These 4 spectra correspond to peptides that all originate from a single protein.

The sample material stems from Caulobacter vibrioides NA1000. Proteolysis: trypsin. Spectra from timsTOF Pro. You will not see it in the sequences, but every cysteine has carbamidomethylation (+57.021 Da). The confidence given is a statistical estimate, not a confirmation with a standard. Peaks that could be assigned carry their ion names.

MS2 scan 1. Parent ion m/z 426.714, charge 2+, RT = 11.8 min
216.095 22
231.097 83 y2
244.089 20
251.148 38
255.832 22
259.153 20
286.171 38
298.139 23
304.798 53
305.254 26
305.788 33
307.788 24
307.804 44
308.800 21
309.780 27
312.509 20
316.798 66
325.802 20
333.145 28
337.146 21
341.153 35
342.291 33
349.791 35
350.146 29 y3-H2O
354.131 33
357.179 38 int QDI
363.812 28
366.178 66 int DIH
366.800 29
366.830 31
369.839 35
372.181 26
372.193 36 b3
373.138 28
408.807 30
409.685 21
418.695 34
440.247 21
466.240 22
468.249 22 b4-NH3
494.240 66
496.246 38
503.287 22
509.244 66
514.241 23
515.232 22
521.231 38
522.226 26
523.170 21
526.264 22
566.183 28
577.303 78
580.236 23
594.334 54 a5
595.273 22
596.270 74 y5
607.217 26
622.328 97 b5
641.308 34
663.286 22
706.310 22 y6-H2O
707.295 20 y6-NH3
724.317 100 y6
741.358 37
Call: KQDIHPD
Chance of being right: 90%
Close rivals: -

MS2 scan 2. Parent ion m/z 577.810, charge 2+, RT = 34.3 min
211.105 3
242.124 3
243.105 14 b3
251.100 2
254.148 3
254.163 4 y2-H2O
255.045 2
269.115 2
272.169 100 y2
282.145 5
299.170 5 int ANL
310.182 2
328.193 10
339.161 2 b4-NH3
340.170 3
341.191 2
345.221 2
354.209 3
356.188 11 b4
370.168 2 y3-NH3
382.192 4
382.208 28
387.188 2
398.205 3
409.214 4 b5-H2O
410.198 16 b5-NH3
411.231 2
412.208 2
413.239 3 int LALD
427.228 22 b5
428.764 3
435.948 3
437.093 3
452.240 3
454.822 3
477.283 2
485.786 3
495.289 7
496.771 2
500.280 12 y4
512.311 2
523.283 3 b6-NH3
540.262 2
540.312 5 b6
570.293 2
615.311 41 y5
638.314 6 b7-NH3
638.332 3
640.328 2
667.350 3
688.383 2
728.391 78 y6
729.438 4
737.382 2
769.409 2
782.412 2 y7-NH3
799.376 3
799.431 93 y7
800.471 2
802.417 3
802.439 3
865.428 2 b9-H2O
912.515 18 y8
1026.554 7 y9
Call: GANLALDIDPR
Chance of being right: 99%
Close rivals: -

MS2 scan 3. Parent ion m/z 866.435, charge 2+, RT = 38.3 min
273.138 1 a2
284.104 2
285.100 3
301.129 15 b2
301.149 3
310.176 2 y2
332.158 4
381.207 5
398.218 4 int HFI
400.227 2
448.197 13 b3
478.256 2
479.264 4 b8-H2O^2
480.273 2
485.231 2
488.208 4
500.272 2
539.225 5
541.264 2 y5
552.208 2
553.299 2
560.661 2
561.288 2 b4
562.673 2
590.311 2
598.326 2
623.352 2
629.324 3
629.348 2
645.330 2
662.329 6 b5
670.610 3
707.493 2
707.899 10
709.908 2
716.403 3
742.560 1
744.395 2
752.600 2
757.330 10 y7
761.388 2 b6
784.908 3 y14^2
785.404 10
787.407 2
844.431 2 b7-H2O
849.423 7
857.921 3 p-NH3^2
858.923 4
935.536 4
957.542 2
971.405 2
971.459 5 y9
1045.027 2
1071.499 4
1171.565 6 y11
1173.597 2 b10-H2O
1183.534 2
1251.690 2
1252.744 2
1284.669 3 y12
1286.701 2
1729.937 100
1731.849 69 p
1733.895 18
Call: YHFITVTLTDGSSYK
Chance of being right: 99%
Close rivals: -

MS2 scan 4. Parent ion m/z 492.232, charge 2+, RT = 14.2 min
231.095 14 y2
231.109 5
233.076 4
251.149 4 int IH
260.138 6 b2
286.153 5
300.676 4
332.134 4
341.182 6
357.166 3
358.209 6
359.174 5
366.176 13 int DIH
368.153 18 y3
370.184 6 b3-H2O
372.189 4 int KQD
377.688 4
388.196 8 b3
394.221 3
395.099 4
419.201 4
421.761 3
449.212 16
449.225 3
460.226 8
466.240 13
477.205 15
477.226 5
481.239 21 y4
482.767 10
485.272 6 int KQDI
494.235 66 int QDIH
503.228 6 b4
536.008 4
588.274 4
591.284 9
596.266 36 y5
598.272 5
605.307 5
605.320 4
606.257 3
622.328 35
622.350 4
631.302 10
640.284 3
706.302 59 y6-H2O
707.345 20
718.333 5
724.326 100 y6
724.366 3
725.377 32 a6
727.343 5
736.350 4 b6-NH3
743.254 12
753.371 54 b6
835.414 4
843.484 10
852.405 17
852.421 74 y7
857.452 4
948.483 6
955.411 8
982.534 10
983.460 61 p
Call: MKQDIHPD
Chance of being right: 99%
Close rivals: -

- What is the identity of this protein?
  Large ribosomal subunit protein bL31 (rpmE, B8H4M5).

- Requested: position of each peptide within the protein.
  MKQDIHPD (1-8), KQDIHPD (2-8), YHFITVTLTDGSSYK (9-23), GANLALDIDPR (32-42).

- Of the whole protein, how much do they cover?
  The protein has 76 residues and they cover 34 of them (45%).